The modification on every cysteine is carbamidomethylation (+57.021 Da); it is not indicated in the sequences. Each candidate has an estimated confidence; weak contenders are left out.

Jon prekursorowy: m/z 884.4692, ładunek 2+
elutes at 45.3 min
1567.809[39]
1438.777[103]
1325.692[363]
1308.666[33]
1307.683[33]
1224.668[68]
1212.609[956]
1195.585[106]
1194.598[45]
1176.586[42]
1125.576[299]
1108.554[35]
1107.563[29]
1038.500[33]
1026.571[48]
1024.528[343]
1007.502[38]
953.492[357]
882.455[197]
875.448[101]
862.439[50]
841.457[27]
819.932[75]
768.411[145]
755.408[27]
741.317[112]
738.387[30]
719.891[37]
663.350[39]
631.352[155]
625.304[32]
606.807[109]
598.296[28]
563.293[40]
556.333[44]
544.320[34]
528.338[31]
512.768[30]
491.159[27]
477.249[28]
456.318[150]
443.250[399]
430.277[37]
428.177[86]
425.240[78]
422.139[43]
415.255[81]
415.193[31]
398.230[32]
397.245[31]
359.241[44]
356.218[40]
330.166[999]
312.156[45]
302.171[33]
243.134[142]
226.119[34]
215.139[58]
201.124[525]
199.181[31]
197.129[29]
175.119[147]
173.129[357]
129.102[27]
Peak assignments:
- y1 +R, 175.119
- y3 +AI, 359.241
- y4 +A, 430.277
- y5 +N, 544.320
- y6 +S, 631.352
- y7 +H, 768.411
- y8 +N, 882.455
- y9 +A, 953.492
- y9^2, 477.249
- y10 +A, 1024.528
- y10^2, 512.768
- y11 +T, 1125.576
- y11^2, 563.293
- y12 +S, 1212.609
- y12^2, 606.807
- y13 +I, 1325.692
- y13^2, 663.350
- y14 +L, 1438.777
- y14^2, 719.891
- y15 +E, 1567.809
- b2 +SL, 201.124
- b3 +E, 330.166
- b4 +L, 443.250
- b5 +I, 556.333
- y10-17, 1007.502
- y11-18, 1107.563
- y11-17, 1108.554
- y12-18, 1194.598
- y12-17, 1195.585
- y12-17^2, 598.296
- y13-18, 1307.683
- y13-17, 1308.666
- b3-18, 312.156
- b4-18, 425.240
- a2, 173.129
- a3, 302.171
- a4, 415.255
- a5, 528.338
- int LE-28, 215.139
- int LE, 243.134
- int LEL, 356.218
Possible identities:
#1 SLELISTAANHSNAAIR [very strong]
Modifications: none
Formula: C74H126N24O26
Monoisotopic mass: 1766.9275 Da
Matched intensity: 85%
Cleavages seen: 14 of 16
Organism: Homo sapiens
Order not fixed by the main ion series: S1-L2, A15-I16

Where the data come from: The sample under study is from Homo sapiens. Experimental condition: clinical group: histologically normal; time: adult; material: CD4+ T cells; extract: basic reversed-phase peptide fractionation; method: basic reversed-phase fractionation, LTQ Orbitrap Elite; fraction: 18. Protease for the digest: trypsin. Fragmentation type: HCD.